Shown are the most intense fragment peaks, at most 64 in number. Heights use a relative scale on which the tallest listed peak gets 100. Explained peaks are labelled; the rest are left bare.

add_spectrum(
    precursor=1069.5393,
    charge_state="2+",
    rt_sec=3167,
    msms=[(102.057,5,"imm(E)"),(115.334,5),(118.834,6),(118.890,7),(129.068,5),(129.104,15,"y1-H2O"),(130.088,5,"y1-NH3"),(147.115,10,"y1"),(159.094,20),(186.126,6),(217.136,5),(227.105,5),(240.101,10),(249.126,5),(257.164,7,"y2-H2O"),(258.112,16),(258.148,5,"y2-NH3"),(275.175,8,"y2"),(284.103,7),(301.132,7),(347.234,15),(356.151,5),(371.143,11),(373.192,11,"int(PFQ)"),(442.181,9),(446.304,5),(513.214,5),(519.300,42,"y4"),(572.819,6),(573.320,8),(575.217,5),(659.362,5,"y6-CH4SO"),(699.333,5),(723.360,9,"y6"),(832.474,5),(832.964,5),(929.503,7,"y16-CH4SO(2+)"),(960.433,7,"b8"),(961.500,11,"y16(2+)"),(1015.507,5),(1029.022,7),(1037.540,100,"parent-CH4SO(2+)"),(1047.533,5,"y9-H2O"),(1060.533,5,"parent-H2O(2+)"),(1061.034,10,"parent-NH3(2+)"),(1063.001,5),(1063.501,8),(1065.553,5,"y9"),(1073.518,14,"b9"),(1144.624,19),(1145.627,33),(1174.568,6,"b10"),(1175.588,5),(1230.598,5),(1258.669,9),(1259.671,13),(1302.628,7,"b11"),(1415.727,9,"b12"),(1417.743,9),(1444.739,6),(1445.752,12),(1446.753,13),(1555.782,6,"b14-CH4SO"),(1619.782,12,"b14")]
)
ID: TDEESRELLTQLGM(+15.99)PFQK
Estimated confidence: 99%
Mods: oxidation on M14; Molecular formula: C91H148N24O33S; Precursor mass error: +13.0 ppm; Explained intensity: 49%; Bonds covered: 9 of 17; Order taken from the database: T1-D2, E3-L8, G13-M14, P15-F16

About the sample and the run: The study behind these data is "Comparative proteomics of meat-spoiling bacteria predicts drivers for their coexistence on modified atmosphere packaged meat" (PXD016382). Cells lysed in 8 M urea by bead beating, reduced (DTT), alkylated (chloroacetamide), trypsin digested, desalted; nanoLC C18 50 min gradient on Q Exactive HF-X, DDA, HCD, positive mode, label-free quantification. Sample details: material: bacterial cells; medium: meat simulation medium; time: exponential growth phase. The peptides come from proteins digested with trypsin. MS instrument: Q Exactive HF-X | fragmentation: HCD.